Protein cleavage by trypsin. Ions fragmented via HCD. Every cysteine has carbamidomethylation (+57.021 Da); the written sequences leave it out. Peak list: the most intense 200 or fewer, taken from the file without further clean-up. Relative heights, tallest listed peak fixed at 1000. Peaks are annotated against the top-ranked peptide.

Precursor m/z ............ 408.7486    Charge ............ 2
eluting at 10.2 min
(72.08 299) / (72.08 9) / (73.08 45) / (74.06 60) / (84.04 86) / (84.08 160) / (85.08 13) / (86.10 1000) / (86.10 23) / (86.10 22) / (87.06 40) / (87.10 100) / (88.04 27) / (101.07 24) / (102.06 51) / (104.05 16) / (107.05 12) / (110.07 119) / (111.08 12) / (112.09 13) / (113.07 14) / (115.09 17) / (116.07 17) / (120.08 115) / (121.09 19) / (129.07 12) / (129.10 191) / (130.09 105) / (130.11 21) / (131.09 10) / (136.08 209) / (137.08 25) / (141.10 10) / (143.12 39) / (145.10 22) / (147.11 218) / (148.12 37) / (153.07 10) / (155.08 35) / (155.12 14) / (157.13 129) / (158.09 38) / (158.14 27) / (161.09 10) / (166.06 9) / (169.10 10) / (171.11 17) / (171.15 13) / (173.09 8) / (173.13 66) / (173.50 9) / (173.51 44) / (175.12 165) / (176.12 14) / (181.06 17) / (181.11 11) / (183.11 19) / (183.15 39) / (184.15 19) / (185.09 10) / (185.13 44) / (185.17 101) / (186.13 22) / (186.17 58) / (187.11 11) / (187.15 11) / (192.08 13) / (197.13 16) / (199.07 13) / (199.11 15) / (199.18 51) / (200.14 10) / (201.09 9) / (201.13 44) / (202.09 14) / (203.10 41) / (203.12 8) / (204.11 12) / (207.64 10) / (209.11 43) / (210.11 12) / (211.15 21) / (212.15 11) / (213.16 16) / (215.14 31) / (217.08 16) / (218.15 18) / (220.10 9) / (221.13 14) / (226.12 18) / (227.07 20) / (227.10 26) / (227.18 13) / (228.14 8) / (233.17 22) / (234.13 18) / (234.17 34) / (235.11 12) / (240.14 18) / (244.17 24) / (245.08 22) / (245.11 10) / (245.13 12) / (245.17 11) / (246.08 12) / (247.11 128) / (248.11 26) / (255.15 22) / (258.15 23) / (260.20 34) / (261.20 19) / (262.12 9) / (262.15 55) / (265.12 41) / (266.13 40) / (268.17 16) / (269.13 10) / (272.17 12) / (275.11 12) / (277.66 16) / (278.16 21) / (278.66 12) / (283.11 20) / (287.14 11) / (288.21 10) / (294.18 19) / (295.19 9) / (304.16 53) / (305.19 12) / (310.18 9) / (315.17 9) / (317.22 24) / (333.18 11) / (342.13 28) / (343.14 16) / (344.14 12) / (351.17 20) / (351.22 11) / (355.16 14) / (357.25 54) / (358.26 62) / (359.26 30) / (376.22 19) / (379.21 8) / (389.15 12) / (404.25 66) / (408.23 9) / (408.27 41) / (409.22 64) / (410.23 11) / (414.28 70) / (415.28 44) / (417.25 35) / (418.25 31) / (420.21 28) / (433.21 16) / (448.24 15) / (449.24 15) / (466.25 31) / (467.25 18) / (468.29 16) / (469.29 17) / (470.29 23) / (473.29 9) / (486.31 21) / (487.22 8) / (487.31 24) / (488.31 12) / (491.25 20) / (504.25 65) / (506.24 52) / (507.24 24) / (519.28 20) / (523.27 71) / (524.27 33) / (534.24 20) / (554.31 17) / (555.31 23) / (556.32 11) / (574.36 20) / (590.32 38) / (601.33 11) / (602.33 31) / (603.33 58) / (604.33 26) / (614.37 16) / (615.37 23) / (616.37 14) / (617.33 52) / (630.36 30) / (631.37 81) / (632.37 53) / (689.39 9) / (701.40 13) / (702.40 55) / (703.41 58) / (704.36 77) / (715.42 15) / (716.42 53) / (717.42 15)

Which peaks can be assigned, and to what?
72.08 [immonium V], 73.08 [immonium V+i], 84.08 [immonium K-17], 85.08 [immonium K-17+i], 86.10 [immonium L/I], 88.04 [immonium D], 129.10 [y1-18], 130.09 [y1-17], 130.11 [y1-18+i], 131.09 [y1-17+i], 147.11 [y1], 148.12 [y1+i], 199.18 [a2], 200.14 [y2-18], 201.13 [y2-17], 218.15 [y2], 227.18 [b2], 305.19 [y3], 376.22 [y4], 491.25 [y5], 590.32 [y6], 703.41 [y7]

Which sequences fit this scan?
LLVDASAK - confident
Probably co-isolated: AHGLSPEDPGLK, 3+, precursor 407.55. Ions: 209.11 [b2], 260.20 [y2], 266.13 [b3], 317.22 [y3], 379.21 [b4], 414.28 [y4], 466.25 [b5]